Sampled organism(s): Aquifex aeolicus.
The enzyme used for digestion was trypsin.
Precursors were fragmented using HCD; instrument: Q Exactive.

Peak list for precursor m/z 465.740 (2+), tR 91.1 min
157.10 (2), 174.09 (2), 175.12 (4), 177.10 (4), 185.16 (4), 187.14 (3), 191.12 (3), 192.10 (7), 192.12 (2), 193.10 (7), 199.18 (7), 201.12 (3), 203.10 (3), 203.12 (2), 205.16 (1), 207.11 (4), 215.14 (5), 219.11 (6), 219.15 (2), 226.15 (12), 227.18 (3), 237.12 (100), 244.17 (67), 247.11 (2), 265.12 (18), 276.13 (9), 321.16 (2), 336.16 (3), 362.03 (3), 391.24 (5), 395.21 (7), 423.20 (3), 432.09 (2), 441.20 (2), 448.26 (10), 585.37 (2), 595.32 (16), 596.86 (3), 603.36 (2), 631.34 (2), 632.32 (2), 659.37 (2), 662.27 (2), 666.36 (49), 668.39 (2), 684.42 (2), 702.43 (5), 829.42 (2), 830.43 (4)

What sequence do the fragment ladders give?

The precursor at m/z 465.740, charge 2+, has a neutral mass of 929.465 Da.

y series | from C-terminus | start H2O + H+ (19.018):
y2 244.17: +225.15 = a gap, perhaps K + P
y3 391.24: +147.07 = F
y4 448.26: +57.02 = G
y5 595.32: +147.06 = F
y6 666.36: +71.04 = A
y7 829.42: +163.06 = Y
Last y -> MH+ (whole peptide): 101.05 = T

Beginning at a proton (1.007), read the b ions from the N-terminus:
b2 265.12: +264.11 = a gap, perhaps T + Y
b3 336.16: +71.04 = A

The steps fix TYAFGF<gap 225.15>, where a mass stands for residues that they leave open.

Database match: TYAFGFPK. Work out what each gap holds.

225.15 = PK (calculated 225.148)
Its calculated mass is 929.465 Da, and the precursor gives 929.465.

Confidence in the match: 0.99
Peak identities: 191.12 internal-AF-CO, 219.11 internal-AF, 226.15 y_2-H2O, 237.12 a_2, 244.17 y_2, 247.11 b_2-H2O, 265.12 b_2, 276.13 internal-AFG, 336.16 b_3, 391.24 y_3, 423.20 internal-AFGF, 448.26 y_4, 595.32 y_5, 666.36 y_6, 829.42 y_7